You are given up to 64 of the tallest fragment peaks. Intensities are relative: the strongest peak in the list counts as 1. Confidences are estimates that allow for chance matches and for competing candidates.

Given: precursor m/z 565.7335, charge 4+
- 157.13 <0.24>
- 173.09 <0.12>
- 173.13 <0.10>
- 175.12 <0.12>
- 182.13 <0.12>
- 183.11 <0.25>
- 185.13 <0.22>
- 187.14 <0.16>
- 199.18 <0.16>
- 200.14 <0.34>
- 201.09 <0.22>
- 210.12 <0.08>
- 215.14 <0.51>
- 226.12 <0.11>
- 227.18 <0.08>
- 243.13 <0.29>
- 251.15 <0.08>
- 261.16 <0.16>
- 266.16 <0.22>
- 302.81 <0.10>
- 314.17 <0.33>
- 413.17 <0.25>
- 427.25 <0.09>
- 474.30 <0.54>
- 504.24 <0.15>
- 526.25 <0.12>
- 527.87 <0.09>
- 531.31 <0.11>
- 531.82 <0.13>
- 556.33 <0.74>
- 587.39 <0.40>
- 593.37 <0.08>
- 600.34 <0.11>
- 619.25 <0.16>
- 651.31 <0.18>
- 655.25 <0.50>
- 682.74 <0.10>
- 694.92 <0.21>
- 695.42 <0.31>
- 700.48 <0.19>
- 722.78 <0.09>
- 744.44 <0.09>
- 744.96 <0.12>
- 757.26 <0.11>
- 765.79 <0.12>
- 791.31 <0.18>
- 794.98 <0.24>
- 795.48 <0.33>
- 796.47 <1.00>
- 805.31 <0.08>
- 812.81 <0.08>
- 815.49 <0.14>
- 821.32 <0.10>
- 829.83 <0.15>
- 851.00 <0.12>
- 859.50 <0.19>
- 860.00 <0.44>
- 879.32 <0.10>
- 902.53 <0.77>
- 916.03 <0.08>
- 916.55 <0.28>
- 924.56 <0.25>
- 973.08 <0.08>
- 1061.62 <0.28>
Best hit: LENNMPFFYDYHFNENK + a calcium ion in place of two protons (+37.947 Da) (site open) (confidence 40%)
Measured neutral mass: 2258.905 Da
Identified fragments: 215.14 = a2+, 243.13 = b2+, 651.31 = y5+, 261.16 = y2+, 504.24 = y4+, 829.83 = y12++, 821.32 = y12-NH3++, 805.31 = b12++

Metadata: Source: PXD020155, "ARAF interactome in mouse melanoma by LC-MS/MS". Sample origin: Mus musculus. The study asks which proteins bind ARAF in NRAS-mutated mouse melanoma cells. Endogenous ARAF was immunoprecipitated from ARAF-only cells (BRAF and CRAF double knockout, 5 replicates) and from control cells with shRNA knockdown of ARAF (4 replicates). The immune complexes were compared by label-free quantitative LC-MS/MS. The sample: strain: NRAS-mutated mouse melanoma cells; material: cultured melanoma cells; medium: HAM F-12 with 10% fetal bovine serum; extract: anti-ARAF immunoprecipitation, on-bead tryptic digest. Proteolytic enzyme: trypsin. Mass spectrometer Q Exactive HF-X, fragmentation HCD.